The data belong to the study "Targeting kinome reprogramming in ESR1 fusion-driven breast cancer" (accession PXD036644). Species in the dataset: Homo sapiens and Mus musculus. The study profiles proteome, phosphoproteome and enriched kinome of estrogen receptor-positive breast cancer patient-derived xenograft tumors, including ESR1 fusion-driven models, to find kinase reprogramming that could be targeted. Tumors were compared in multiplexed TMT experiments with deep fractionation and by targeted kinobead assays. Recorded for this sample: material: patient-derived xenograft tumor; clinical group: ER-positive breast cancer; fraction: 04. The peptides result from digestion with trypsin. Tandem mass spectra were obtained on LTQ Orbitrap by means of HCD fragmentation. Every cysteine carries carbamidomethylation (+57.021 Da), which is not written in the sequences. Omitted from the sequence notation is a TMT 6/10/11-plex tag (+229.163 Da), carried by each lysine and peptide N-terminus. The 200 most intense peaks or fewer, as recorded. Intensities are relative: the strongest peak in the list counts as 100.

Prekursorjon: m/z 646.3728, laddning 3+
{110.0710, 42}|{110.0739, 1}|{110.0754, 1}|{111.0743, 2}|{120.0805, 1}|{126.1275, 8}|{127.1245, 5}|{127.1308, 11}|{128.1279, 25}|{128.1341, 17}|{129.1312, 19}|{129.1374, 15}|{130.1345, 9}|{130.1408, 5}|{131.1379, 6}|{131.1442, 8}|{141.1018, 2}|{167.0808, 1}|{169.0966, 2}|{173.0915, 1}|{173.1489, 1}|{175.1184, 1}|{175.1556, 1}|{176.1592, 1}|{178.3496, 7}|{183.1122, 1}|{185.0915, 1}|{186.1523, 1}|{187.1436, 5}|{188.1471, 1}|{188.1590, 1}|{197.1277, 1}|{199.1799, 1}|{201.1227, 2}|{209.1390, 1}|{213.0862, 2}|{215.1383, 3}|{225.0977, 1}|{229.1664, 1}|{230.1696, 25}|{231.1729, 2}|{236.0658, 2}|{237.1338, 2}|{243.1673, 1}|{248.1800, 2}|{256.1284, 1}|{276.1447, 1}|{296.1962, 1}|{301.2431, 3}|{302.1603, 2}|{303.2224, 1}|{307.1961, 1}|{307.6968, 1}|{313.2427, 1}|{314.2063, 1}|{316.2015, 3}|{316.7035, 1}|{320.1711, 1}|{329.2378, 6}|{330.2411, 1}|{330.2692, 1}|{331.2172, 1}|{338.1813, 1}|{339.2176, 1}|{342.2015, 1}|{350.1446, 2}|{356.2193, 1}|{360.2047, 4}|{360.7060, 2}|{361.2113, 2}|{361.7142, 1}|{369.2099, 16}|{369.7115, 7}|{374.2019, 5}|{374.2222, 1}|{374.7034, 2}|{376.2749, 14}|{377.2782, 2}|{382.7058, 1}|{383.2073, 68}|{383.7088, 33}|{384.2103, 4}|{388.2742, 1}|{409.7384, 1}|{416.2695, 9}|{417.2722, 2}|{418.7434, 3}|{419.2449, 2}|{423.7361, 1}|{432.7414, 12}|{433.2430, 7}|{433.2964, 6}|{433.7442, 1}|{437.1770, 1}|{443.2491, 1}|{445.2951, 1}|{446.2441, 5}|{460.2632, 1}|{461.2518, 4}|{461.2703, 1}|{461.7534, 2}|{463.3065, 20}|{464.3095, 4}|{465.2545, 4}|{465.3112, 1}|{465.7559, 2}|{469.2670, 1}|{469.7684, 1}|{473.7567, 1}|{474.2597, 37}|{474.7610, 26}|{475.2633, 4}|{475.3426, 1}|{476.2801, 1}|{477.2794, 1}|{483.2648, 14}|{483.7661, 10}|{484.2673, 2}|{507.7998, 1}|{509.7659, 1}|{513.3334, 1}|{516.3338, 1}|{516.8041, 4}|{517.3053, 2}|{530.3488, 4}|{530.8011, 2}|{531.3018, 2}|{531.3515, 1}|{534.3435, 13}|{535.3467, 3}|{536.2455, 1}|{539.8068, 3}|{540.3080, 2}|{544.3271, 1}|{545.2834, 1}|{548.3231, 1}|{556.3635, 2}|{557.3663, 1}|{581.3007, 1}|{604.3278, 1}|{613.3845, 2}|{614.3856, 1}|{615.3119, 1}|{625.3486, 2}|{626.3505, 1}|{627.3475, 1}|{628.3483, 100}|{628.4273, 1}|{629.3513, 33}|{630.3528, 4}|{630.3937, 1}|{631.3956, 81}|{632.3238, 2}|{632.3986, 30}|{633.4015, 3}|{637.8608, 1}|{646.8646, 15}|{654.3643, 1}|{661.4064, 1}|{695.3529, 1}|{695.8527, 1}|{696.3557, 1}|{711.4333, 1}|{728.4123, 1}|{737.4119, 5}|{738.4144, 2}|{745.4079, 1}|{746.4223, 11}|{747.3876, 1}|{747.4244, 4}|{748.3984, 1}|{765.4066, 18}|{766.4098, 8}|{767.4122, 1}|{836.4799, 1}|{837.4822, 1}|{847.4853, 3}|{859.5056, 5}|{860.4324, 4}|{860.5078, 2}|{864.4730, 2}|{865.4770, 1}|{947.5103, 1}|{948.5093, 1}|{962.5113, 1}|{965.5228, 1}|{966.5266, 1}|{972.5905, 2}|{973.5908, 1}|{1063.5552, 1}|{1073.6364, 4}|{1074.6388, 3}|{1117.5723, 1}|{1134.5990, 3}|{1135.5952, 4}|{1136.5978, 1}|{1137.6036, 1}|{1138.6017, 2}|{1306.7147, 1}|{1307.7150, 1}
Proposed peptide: VSPDHVTLLDPASK [confident, 99%]
Mods: only the fixed ones
Precursor mass error: -3.6 ppm
Explained intensity: 83%
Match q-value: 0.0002
Protein match: Epidermal growth factor receptor kinase substrate 8-like protein 1 (EPS8L1, Q8TE68)
Position in protein: 80-93
Measured neutral mass: 1936.097 Da
Order not shown by the fragments: P3-D4
Peak labels: 110.0710 imm(H) | 111.0743 imm(H) isotope | 126.1275 reporter | 127.1245 reporter | 127.1308 reporter | 128.1279 reporter | 128.1341 reporter | 129.1312 reporter | 129.1374 reporter | 130.1345 reporter | 130.1408 reporter | 131.1379 reporter | 131.1442 reporter | 141.1018 internal PA-CO | 167.0808 internal SP-H2O | 169.0966 internal PA | 183.1122 internal VT-H2O | 185.0915 internal SP | 187.1436 internal TL-CO | 188.1471 internal TL-CO isotope | 197.1277 internal TL-H2O | 201.1227 internal VT | 209.1390 internal HV-CO | 213.0862 internal PD | 215.1383 internal TL | 230.1696 tag ion | 231.1729 tag ion isotope | 237.1338 internal HV | 256.1284 internal PAS | 296.1962 internal VTL-H2O | 301.2431 a1 | 307.1961 y4-H2O++ | 314.2063 internal VTL | 316.2015 y4++ | 316.7035 y4++ isotope | 320.1711 internal HVT-H2O | 329.2378 b1 | 330.2411 b1 isotope | 338.1813 internal HVT | 342.2015 internal LLD | 350.1446 internal PDH | 374.2019 b5-H2O++ | 374.7034 b5-H2O++ isotope | 376.2749 y1 | 377.2782 y1 isotope | 383.2073 b5++ | 383.7088 b5++ isotope | 384.2103 b5++ 2nd isotope | 388.2742 a2 | 416.2695 b2 | 417.2722 b2 isotope | 423.7361 b6-H2O++ | 432.7414 b6++ | 433.2430 b6++ isotope | 433.7442 b6++ 2nd isotope | 437.1770 internal SPDH | 443.2491 internal TLLD | 445.2951 y2-H2O | 463.3065 y2 | 464.3095 y2 isotope | 465.3112 y2 2nd isotope | 474.2597 b7-H2O++ | 474.7610 b7-H2O++ isotope | 475.2633 b7-H2O++ 2nd isotope | 483.2648 b7++ | 483.7661 b7++ isotope | 484.2673 b7++ 2nd isotope | 516.3338 y3-H2O | 530.8011 b8-H2O++ | 531.3018 b8-H2O++ isotope | 534.3435 y3 | 535.3467 y3 isotope | 539.8068 b8++ | 540.3080 b8++ isotope | 613.3845 y4-H2O | 614.3856 y4-H2O isotope | 628.3483 b4 | 629.3513 b4 isotope | 630.3528 b4 2nd isotope | 631.3956 y4 | 632.3986 y4 isotope | 633.4015 y4 2nd isotope | 728.4123 y5-H2O | 737.4119 a5 | 738.4144 a5 isotope | 746.4223 y5 | 747.4244 y5 isotope | 765.4066 b5 | 766.4098 b5 isotope | 767.4122 b5 2nd isotope | 836.4799 a6 | 837.4822 a6 isotope | 859.5056 y6 | 860.5078 y6 isotope | 864.4730 b6 | 865.4770 b6 isotope | 947.5103 b7-H2O | 948.5093 b7-H2O isotope | 965.5228 b7 | 966.5266 b7 isotope | 972.5905 y7 | 973.5908 y7 isotope | 1073.6364 y8 | 1074.6388 y8 isotope | 1306.7147 b10 | 1307.7150 b10 isotope